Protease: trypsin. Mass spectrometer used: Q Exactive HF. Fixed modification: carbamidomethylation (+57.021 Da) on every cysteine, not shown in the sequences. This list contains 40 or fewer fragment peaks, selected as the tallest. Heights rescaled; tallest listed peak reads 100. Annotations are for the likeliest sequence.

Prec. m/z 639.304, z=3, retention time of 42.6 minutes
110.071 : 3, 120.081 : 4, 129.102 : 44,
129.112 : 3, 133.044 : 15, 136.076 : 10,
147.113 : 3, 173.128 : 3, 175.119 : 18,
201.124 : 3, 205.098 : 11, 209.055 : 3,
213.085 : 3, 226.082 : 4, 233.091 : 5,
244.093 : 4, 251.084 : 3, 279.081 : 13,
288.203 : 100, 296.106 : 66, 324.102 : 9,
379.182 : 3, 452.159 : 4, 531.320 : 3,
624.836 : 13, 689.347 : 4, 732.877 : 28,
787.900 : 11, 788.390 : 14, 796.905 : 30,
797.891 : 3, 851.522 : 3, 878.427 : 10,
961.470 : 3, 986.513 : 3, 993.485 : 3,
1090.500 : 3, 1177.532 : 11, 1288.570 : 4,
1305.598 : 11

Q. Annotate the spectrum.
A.
- 175.119: y1 +R
- 288.203: y2 +I
- 531.320: y4 +KD
- 624.836: y10^2+
- 689.347: y11^2+ +E
- 732.877: y12^2+ +S
- 796.905: y13^2+ +Q
- 878.427: y14^2+ +Y
- 324.102: b2 +CY
- 452.159: b3 +Q
- 787.900: y13-H2O^2+
- 788.390: y13-NH3^2+
- 133.044: a1
- 296.106: a2
- 205.098: int(FG)
- 120.081: immonium F
- 129.112: immonium R
- 136.076: immonium Y

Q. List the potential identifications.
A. {"CYQSEFGRDLEKDIR": "99%"}

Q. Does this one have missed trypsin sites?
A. 2, after R8 and K12.

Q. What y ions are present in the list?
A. y1, y2, y4, y10, y11, y12, y13 and y14.

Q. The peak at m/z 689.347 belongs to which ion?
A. The peak at m/z 689.347 is y11^2+: the last 11 residues (EFGRDLEKDIR), charge 2+.